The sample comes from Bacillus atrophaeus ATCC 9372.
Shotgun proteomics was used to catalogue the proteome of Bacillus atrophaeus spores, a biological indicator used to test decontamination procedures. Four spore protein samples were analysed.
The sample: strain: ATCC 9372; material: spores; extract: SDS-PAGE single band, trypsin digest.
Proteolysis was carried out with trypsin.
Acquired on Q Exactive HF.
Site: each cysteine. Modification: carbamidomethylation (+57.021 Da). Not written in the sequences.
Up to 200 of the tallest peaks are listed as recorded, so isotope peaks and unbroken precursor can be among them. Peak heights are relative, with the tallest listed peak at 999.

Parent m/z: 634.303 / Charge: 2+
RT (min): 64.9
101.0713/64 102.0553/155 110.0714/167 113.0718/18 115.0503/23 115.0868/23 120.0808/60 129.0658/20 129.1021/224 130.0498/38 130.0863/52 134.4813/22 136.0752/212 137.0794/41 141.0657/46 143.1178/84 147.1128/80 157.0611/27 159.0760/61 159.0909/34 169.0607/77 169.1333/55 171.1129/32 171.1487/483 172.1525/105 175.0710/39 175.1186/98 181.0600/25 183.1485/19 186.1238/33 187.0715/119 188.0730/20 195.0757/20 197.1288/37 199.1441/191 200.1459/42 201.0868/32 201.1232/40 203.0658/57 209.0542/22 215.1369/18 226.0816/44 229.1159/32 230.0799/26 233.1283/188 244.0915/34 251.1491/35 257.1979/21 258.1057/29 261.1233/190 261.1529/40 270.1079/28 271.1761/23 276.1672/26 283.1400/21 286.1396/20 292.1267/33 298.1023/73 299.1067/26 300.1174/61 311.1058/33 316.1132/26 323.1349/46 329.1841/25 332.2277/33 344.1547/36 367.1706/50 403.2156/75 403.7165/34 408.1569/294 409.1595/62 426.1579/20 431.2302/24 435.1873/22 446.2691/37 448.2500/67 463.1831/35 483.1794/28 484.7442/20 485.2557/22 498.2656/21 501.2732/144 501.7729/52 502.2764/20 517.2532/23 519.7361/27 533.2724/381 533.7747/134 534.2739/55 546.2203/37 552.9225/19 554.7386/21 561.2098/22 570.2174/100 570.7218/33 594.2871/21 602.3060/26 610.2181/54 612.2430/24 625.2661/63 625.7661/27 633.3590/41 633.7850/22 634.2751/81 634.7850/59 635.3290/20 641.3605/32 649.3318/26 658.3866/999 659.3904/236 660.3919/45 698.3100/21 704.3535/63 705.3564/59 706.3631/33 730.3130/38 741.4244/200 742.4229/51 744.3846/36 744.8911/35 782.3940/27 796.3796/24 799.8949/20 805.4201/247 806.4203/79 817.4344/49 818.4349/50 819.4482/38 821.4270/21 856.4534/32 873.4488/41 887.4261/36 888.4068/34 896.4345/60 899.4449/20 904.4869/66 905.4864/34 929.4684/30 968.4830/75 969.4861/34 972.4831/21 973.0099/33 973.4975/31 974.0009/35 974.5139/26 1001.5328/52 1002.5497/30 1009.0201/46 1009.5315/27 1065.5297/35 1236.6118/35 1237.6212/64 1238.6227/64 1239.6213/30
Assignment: SDPYM[+15.9949]PLSSVR (confidence 99%)
Elemental formula: C54H86N14O19S
Monoisotopic mass: 1266.5914 Da
Matched intensity: 42%
Bonds covered: 6 of 10
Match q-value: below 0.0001
Source protein: Metal-dependent hydrolase (BATR1942_01415, A0ABM5LTS1)
Position in protein: 2-12
Organism: Bacillus atrophaeus
Neutral mass: 1266.591 Da
Peak annotations: 136.08 imm(Y); 137.08 imm(Y) iso1; 175.07 a2; 175.12 y1; 203.07 b2; 300.12 b3; 403.22 y7++; 403.72 y7++ iso1; 408.16 PYM[+15.9949] internal; 409.16 PYM[+15.9949] internal iso1; 435.19 a4; 448.25 y4; 463.18 b4; 484.74 y8++; 501.27 y9-CH4SO++; 501.77 y9-CH4SO++ iso1; 502.28 y9-CH4SO++ iso2; 533.27 y9++; 533.77 y9++ iso1; 534.27 y9++ iso2; 546.22 b5-CH4SO; 602.31 precursor-CH4SO++; 610.22 b5; 641.36 y6-NH3; 658.39 y6; 659.39 y6 iso1; 660.39 y6 iso2; 741.42 y7-CH4SO; 742.42 y7-CH4SO iso1; 805.42 y7; 806.42 y7 iso1; 904.49 y8-CH4SO; 905.49 y8-CH4SO iso1; 968.48 y8; 969.49 y8 iso1; 1001.53 y9-CH4SO; 1065.53 y9